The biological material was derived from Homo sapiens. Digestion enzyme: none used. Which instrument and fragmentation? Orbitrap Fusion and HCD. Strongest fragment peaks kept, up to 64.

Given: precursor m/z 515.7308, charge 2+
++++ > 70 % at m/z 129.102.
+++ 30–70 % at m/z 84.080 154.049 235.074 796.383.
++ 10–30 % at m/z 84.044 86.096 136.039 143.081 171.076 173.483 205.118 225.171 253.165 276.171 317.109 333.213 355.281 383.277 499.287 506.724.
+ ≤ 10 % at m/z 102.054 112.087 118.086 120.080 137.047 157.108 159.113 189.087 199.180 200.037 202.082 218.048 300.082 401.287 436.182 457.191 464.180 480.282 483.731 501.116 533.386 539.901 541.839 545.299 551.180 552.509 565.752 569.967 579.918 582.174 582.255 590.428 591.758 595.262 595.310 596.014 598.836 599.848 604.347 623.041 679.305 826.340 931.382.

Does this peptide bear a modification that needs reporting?
Yes, namely oxidation on M2.

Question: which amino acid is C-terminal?
V (valine).

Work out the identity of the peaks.
y1 (118.086) | y2 (205.118) | y3 (333.213) | y4 (480.282) | y5 (595.310) | y7 (796.383) | b2 (235.074) | b5 (551.180) | b7 (826.340) | b8++ (457.191) | b2-CH4SO (171.076) | p-CH4SO++ (483.731) | p-H2O++ (506.724) | internal SND (317.109) | internal SNDF (464.180) | imm(K-NH3) (84.080) | imm(F) (120.080)

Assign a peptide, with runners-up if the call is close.
SM[Oxidation]SNDFKSV [high, 99%]

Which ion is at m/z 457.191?
m/z 457.191 is due to b8++, that is, the first 8 residues (SMSNDFKS), charge 2+.